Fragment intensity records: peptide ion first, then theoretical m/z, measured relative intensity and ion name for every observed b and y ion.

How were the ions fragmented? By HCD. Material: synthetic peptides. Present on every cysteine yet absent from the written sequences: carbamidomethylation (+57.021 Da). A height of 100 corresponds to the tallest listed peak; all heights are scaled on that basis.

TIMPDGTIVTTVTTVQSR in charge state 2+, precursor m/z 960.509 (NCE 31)
{992.537, 100} "y9"
{215.139, 88} "b2"
{1091.605, 77} "y10"
{691.373, 44} "y6"
{1574.838, 43} "y15"
{1204.690, 41} "y11"
{891.489, 33} "y8"
{175.119, 29} "y1"
{790.442, 22} "y7"
{787.923, 21} "y15++"
{590.326, 19} "y5"
{1362.759, 18} "y13"
{390.210, 12} "y3"
{346.180, 9} "b3"
{489.278, 9} "y4"
{1305.737, 8} "y12"
{615.281, 5} "b6"
{1477.786, 4} "y14"
{443.232, 2} "b4"
{716.328, 2} "b7"
{853.443, 2} "y16++"
{1705.879, 1} "y16"

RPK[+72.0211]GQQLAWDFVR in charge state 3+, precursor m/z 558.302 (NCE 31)
{722.362, 100} "y5"
{793.399, 90} "y6"
{767.416, 82} "b6"
{536.283, 56} "y4"
{421.256, 52} "y3"
{175.119, 46} "y1"
{384.212, 46} "b6++"
{440.754, 31} "b7++"
{476.272, 30} "b8++"
{906.483, 26} "y7"
{320.182, 25} "b5++"
{254.161, 21} "b2"
{454.277, 20} "b3"
{951.537, 15} "b8"
{511.299, 9} "b4"
{227.642, 8} "b3++"
{274.187, 8} "y2"
{880.500, 7} "b7"
{256.153, 1} "b4++"

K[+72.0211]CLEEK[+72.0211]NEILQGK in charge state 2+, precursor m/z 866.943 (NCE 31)
{445.277, 100} "y4"
{204.134, 65} "y2"
{147.113, 46} "y1"
{1259.648, 31} "y10"
{332.193, 30} "y3"
{1130.605, 27} "y9"
{1001.563, 22} "y8"
{687.404, 20} "y6"
{558.361, 20} "y5"
{1372.732, 19} "y11"
{801.446, 14} "y7"
{474.238, 13} "b3"
{644.808, 4} "b9++"
{1586.773, 4} "b12"
{1046.482, 4} "b7"
{361.154, 1} "b2"
{686.870, 1} "y11++"
{732.323, 1} "b5"

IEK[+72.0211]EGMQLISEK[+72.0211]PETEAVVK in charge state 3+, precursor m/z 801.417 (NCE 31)
{872.472, 100} "y8"
{436.740, 30} "y8++"
{888.413, 27} "b7"
{173.128, 26} "y3++"
{760.355, 19} "b6"
{443.250, 19} "b3"
{1001.497, 17} "b8"
{147.113, 17} "y1"
{536.798, 14} "y9++"
{1072.589, 12} "y9"
{501.252, 11} "b8++"
{1288.663, 11} "y11"
{646.377, 11} "y6"
{315.161, 11} "b5++"
{572.293, 10} "b4"
{629.314, 10} "b5"
{416.287, 9} "y4"
{775.420, 8} "y7"
{246.181, 8} "y2"
{1201.613, 7} "b10"
{1201.631, 7} "y10"
{345.250, 6} "y3"
{1330.656, 6} "b11"
{701.377, 6} "y12++"
{1114.581, 5} "b9"
{814.416, 3} "b13++"
{1514.831, 2} "y13"
{380.681, 2} "b6++"
{444.710, 2} "b7++"
{601.310, 1} "b10++"
{601.319, 1} "y10++"
{929.461, 1} "b15++"
{1401.747, 1} "y12"
{1080.559, 1} "y18++"